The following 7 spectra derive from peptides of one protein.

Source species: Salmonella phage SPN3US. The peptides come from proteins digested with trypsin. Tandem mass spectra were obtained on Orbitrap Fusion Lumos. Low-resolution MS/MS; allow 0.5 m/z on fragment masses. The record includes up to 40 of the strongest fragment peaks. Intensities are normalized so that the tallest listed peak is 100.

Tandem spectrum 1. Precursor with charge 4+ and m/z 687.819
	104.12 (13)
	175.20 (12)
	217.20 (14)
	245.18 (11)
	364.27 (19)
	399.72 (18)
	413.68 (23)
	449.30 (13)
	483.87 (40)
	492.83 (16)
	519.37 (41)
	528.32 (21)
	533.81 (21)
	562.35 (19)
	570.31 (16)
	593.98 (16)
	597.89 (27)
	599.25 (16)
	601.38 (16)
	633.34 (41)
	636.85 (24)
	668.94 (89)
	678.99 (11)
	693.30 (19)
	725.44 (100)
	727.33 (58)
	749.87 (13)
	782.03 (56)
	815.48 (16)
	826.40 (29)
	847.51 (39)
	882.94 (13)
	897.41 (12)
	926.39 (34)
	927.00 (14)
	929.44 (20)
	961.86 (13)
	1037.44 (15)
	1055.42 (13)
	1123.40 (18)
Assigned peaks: y1 +R 175.20, y4 +FM[+15.9949]T 570.31, y7 +EDD 929.44, y8++ +H 533.81, y9 +G 1123.40, y9++ 562.35, y10++ +A 597.89, y11++ +A 633.34, y12++ +A 668.94, y13++ +L 725.44, y14++ +I 782.03, y15++ +M 847.51, y16++ +A 882.94, y17++ +S 926.39, y18++ +A 961.86, b6 599.25, b7 +Q 727.33, b7++ 364.27, b8 +V 826.40, b8++ 413.68, b9 +A 897.41, b9++ 449.30, b10++ +S 492.83, b11 +A 1055.42, b12++ +M 593.98, b11-H2O 1037.44, y13+++ or b10-H2O++ 483.87, b5 or b11++ 528.32, Imm-M 104.12
Likeliest peptide: TMSHAAQVASAMILAAAGHEDDFM[+15.9949]TR
Confidence: 99%

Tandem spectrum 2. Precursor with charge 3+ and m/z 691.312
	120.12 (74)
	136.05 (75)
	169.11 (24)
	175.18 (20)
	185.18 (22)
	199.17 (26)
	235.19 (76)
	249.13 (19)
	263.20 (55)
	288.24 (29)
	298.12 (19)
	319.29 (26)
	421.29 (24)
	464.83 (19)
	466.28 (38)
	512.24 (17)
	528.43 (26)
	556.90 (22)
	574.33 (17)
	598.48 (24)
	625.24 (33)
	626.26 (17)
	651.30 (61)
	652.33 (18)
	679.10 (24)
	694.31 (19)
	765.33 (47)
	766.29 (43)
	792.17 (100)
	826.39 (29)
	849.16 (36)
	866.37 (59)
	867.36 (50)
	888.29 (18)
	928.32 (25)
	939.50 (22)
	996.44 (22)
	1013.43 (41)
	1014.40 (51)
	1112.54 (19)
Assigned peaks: y1 +R 175.18, y3 +SG 319.29, y4 +F 466.28, y5++ +Q 298.12, y6 +G 651.30, y7 +N 765.33, y8 +T 866.37, y9 +F 1013.43, b4 512.24, b5 +I 625.24, y9-NH3 996.44, y11-H2O++ 598.48, b6-H2O 694.31, b8-H2O 928.32, Imm-F 120.12, Imm-Y 136.05, b5 iso1 626.26, y6 iso1 652.33
Likeliest peptide: YSM[+15.9949]NISM[+15.9949]SLFTNGQFSGR
Confidence: 99%

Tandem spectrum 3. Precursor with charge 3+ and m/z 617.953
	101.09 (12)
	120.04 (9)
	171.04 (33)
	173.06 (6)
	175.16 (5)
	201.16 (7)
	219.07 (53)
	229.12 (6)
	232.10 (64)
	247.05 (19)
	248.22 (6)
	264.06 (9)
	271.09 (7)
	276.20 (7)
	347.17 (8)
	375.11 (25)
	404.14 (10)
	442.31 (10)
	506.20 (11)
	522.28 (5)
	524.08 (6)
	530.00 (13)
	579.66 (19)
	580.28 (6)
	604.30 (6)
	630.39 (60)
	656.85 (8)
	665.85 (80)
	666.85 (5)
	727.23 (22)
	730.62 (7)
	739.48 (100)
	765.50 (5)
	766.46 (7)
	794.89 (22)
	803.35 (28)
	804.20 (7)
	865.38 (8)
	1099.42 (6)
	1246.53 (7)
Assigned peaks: y1 +R 175.16, y2 +G 232.10, y3 +D 347.17, y4 +G 404.14, y7 +PPE 727.23, y8++ +R 442.31, y9++ +Q 506.20, y12++ +ATF 665.85, y13++ +F 739.48, y14++ +Q 803.35, b2 +DM 247.05, b3 +Q 375.11, b4 +F 522.28, y8-H2O 865.38, y12-H2O++ 656.85, y14-H2O+++ 530.00, b2-H2O 229.12, a2 219.07, y10++ or y15+++ 579.66, y11++ or y6 630.39, Imm-F 120.04
Likeliest peptide: DMQFATFQRPPEGDGR
Confidence: 99%

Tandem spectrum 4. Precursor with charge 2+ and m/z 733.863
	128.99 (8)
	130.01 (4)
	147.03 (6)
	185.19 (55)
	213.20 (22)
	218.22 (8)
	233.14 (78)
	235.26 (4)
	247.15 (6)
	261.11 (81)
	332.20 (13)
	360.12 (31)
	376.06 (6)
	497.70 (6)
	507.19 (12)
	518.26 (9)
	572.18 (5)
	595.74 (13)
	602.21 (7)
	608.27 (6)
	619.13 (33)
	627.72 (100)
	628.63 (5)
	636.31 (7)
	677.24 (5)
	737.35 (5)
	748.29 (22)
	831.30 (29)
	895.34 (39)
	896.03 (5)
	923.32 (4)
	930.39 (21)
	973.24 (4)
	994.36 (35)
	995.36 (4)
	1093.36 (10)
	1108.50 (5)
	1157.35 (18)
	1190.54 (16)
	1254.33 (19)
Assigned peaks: y1 +K 147.03, y2 +A 218.22, y3 +N 332.20, y5 +GE 518.26, y6 +T 619.13, y7 +E 748.29, y8 +M[+15.9949] 895.34, y9 +V 994.36, y9++ 497.70, y10 +Y 1157.35, y11 +P 1254.33, y11++ 627.72, y12++ +V 677.24, b2 +IV 213.20, b5 +PYV 572.18, y1-H2O 128.99, y6-NH3 602.21, a2 185.19, y9 iso1 995.36
Likeliest peptide: IVPYVM[+15.9949]ETGENAK
Confidence: 99%

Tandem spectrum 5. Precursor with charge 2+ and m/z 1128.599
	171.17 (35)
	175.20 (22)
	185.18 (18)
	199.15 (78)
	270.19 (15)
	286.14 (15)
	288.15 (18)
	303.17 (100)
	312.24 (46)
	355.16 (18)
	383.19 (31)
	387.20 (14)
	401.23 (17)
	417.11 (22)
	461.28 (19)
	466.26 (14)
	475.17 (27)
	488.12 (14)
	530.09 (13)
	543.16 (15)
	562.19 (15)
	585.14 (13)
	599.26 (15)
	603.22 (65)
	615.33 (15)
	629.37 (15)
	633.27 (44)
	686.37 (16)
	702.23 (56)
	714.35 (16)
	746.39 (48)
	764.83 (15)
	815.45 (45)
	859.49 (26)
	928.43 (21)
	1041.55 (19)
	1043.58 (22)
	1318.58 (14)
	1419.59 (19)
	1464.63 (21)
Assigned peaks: y1 +R 175.20, y2 +Q 303.17, y4 +GD 475.17, y5 +Q 603.22, y6 +V 702.23, y7 +L 815.45, y8 +L 928.43, y9 +L 1041.55, y14++ 764.83, b2 +VV 199.15, b3 +I 312.24, b4 +A 383.19, b6 +TD 599.26, y2-NH3 286.14, y5-H2O 585.14, b5-H2O 466.26, a2 171.17, a4 355.16
Likeliest peptide: VVIATDEPTAAM[+15.9949]LLLVQGDQR
Confidence: 99%

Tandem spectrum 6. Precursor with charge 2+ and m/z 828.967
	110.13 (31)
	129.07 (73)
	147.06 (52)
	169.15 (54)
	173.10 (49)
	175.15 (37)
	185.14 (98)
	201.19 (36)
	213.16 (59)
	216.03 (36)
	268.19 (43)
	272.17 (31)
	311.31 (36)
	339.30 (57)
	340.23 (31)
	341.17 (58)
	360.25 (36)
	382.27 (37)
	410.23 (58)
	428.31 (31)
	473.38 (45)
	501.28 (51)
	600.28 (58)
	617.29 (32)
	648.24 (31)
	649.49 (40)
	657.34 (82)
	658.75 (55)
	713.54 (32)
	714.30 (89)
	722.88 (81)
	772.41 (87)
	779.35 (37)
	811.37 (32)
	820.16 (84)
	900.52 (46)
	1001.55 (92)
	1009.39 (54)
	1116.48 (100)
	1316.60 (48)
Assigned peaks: y1 +R 175.15, y3 +NA 360.25, y4 +I 473.38, y6 +AL 657.34, y7 +D 772.41, y8 +K 900.52, y9 +T 1001.55, y9++ 501.28, y10 +D 1116.48, y12 +SL 1316.60, y12++ 658.75, y13++ +Q 722.88, y14++ +I 779.35, b2 +VI 213.16, b3 +Q 341.17, b4 +S 428.31, b12++ 649.49, b4-H2O 410.23, a2 185.14, precursor-H2O++ 820.16
Likeliest peptide: VIQSLDTKDALINAR
Confidence: 99%

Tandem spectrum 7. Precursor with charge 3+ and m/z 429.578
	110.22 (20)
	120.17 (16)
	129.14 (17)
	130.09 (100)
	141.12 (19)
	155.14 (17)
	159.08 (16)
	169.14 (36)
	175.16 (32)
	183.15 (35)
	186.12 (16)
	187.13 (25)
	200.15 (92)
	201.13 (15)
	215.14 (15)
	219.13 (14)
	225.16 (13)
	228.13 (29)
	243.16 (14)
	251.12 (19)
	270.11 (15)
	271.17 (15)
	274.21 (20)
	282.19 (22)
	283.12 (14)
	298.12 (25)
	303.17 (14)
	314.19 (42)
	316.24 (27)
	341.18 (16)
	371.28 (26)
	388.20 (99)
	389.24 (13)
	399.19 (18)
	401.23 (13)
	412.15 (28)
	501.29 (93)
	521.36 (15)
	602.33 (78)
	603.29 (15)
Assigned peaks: y1 +R 175.16, y2 +V 274.21, y3 +N 388.20, y4 +L 501.29, y4++ 251.12, y5 +T 602.33, b2 +NL 228.13, a2 200.15, Imm-W 159.08, y3 iso1 389.24, y5 iso1 603.29
Likeliest peptide: NLGLTWTLNVR
Confidence: 99%

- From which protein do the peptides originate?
  Putative major capsid protein (SPN3US_0075, G5DEG8).

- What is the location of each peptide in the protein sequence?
  TMSHAAQVASAMILAAAGHEDDFMTR (68-93), NLGLTWTLNVR (140-150), IVPYVMETGENAK (222-234), DMQFATFQRPPEGDGR (321-336), YSMNISMSLFTNGQFSGR (376-393), VIQSLDTKDALINAR (550-564), VVIATDEPTAAMLLLVQGDQR (601-621).

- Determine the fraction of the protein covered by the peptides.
  16%, that is 120 of 766 residues.